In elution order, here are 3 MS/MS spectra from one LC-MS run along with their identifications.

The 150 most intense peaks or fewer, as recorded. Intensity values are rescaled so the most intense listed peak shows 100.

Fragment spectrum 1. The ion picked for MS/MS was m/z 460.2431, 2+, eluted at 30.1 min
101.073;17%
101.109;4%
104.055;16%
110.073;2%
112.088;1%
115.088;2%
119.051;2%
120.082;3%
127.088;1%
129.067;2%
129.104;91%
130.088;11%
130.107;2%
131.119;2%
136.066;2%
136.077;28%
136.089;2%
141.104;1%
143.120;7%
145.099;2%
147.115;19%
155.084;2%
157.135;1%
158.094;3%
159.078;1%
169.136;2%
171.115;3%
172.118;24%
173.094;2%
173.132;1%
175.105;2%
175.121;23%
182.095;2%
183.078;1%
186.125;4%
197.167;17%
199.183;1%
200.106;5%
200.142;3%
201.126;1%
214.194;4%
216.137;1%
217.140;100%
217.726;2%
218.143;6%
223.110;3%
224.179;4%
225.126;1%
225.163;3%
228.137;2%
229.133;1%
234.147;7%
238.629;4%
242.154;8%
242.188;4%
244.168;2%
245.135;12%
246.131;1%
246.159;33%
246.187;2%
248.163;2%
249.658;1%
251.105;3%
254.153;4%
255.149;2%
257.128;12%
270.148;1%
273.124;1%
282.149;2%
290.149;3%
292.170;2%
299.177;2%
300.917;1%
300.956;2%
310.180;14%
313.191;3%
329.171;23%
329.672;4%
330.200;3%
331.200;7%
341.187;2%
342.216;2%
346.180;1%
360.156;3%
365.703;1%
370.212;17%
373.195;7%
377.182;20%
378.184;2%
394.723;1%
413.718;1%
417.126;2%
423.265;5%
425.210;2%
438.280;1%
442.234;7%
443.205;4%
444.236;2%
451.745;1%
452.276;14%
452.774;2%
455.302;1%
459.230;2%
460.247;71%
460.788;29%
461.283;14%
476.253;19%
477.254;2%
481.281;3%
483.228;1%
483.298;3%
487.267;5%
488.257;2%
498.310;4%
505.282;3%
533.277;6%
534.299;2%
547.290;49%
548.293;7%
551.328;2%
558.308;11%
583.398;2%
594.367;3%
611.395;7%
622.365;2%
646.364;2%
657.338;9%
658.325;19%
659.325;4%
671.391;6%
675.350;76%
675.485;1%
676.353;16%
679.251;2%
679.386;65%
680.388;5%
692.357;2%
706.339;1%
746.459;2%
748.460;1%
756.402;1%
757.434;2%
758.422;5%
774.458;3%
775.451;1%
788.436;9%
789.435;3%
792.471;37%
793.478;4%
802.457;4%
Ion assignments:
y1 175.121
y2 290.149
y3 377.182
y4 476.253
y4^2 238.629
y5 547.290
y6 675.350
y7 788.436
y7^2 394.723
b2 245.135
b3 373.195
b4 444.236
y1-17 158.094
y2-17 273.124
y3-17 360.156
y6-18 657.338
y6-17 658.325
y6-18^2 329.171
a2 217.140
internal QAV 299.177
internal IQA 313.191
imm Q 101.073
imm M 104.055
imm R-17 112.088
a2 13C 218.143
y6-18^2 13C 329.672
y3 13C 378.184
y4 13C 477.254
y5 13C 548.293
y6-17 13C 659.325
y6 13C 676.353
y7 13C 789.435
Rank 1: MIQAVSDR
P(correct): 0.99
Precursor error: +13.4 ppm
Probably mixed in: KIGAQLYK (2+, m/z 460.79): y1 147.115, b2 242.188, y2 310.180, y3 423.265, b5 498.310, y4 551.328, b6 611.395, y5 622.365, y6 679.386, b7 774.458, y7 792.471

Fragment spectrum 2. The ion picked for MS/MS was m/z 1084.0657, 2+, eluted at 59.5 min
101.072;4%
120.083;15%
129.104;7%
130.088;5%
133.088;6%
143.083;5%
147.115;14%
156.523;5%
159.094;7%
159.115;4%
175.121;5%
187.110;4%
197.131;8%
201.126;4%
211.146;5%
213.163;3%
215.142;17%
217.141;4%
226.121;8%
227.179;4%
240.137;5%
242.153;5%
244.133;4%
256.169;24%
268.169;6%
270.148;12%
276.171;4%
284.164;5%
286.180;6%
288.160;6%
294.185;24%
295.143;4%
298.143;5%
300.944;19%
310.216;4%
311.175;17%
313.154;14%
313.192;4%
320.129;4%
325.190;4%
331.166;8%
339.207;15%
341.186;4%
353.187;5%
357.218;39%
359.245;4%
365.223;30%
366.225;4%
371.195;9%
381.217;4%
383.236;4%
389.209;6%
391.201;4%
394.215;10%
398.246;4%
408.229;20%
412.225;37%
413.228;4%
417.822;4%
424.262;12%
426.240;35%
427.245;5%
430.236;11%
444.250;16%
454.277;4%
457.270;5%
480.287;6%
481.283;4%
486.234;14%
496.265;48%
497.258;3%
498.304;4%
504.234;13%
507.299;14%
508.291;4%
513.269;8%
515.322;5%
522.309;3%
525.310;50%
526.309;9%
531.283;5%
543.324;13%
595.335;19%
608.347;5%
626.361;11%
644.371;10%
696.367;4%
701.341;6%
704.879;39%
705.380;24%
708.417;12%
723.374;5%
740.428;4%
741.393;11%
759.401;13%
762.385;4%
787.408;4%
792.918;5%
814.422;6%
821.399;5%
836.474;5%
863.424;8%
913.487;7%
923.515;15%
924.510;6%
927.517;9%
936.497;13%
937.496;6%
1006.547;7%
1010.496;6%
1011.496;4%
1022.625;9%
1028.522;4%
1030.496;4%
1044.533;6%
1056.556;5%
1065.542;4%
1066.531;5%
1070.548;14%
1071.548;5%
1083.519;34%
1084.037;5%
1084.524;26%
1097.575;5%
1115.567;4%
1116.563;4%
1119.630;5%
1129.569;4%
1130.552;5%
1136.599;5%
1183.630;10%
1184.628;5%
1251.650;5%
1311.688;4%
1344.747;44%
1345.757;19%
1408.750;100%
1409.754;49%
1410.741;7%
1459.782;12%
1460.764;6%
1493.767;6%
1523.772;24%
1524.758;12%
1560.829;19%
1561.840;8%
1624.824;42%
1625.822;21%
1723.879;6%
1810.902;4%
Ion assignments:
y1 147.115
y2 294.185
y3 365.223
y4 496.265
y5 595.335
y6 708.417
y7 836.474
y8 923.515
y9 1070.548
y10 1183.630
y11 1311.688
y12 1408.750
y12^2 704.879
y13 1523.772
y13^2 762.385
y14 1624.824
y15 1723.879
b2 143.083
b3 256.169
b4 357.218
b5 444.250
b6 543.324
b7 644.371
b8 759.401
y1-18 129.104
y1-17 130.088
y9-64 1006.547
y10-64 1119.630
y12-64 1344.747
y12-17^2 696.367
y13-64 1459.782
y14-64 1560.829
b4-18 339.207
b5-18 426.240
b6-18 525.310
b7-18 626.361
b8-18 741.393
a6 515.322
internal SV-28 159.115
internal SV 187.110
internal IT-18 197.131
internal VT 201.126
internal LV 213.163
internal IT 215.142
internal PQ 226.121
internal QL 242.153
internal AIT-18 268.169
internal TSV-18 270.148
internal AIT 286.180
internal TSV 288.160
internal TSVT 389.209
internal PQLM[+15.9949]SQ 701.341
imm Q 101.072
imm F 120.083
y3 13C 366.225
b5-18 13C 427.245
b6-18 13C 526.309
y12^2 13C 705.380
y9 13C 1071.548
y10 13C 1184.628
y12-64 13C 1345.757
y12 13C 1409.754
y14-64 13C 1561.840
y14 13C 1625.822
Rank 1: AAITSVTDPQLM[+15.9949]SQLVMAFK
P(correct): 0.90
Precursor error: +4.8 ppm
Organism: Leuconostoc gasicomitatum

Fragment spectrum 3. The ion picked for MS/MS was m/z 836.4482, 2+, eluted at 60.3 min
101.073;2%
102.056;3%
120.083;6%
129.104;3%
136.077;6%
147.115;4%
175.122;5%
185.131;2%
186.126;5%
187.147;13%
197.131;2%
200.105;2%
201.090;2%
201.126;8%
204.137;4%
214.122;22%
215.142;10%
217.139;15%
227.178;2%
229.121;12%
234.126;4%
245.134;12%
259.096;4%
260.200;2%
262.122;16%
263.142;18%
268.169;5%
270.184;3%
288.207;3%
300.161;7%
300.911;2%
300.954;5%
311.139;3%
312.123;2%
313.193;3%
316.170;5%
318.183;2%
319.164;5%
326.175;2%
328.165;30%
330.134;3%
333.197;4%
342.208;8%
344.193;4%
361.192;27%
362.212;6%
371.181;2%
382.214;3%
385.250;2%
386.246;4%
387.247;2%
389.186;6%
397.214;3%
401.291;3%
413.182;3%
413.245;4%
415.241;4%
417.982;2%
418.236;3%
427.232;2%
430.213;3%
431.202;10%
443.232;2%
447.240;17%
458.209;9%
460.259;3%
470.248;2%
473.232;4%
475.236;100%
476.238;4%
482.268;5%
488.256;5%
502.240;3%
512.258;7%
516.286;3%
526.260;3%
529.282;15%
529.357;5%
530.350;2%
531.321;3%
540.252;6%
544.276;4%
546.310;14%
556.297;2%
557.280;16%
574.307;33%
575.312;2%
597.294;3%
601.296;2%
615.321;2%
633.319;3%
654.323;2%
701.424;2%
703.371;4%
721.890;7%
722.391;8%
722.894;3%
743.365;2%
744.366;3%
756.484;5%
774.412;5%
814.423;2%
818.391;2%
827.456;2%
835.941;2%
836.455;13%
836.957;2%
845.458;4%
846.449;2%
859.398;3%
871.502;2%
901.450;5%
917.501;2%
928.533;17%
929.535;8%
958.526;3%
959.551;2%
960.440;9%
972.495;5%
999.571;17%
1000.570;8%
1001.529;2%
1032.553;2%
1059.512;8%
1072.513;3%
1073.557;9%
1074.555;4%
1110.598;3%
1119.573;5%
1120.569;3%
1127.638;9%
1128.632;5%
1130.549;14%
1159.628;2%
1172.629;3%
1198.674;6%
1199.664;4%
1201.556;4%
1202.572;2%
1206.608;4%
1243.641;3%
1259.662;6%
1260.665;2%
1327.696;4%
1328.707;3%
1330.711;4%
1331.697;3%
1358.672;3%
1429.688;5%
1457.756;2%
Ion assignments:
y1 147.115
y2 260.200
y6 703.371
y7 774.412
y8 845.458
y9 958.526
y10 1073.557
y11 1172.629
y12 1259.662
y13 1330.711
y14^2 722.391
b2 229.121
b3 342.208
b4 413.245
b8 827.456
y1-18 129.104
b5-18 482.268
a2 201.126
a4 385.250
parent^2 836.455
imm Q 101.073
imm E 102.056
y14^2 13C 722.894
parent^2 13C 836.957
y10 13C 1074.555
y12 13C 1260.665
Rank 1: DLLASVDLAAEADQLK
P(correct): 0.90
Other candidates: TLEEAQAGDNIGALLR isolated at M+1 - 0.05
Precursor error: +5.5 ppm
Probably mixed in: MLADIAVTDFDTFSK (2+, m/z 837.42): b2 245.134, b3 316.170, b4 431.202, y5 597.294, b6 615.321, y6 744.366, y7 859.398, y8 960.440, y9 1059.512, y10 1130.549, y11 1243.641, y12 1358.672

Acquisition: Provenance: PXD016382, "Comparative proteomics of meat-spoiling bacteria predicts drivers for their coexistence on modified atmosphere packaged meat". Sample details: material: bacterial cells; medium: meat simulation medium; time: exponential growth phase. The enzyme used for digestion was trypsin. The mass spectrometer used was Q Exactive HF-X, with HCD as the fragmentation method.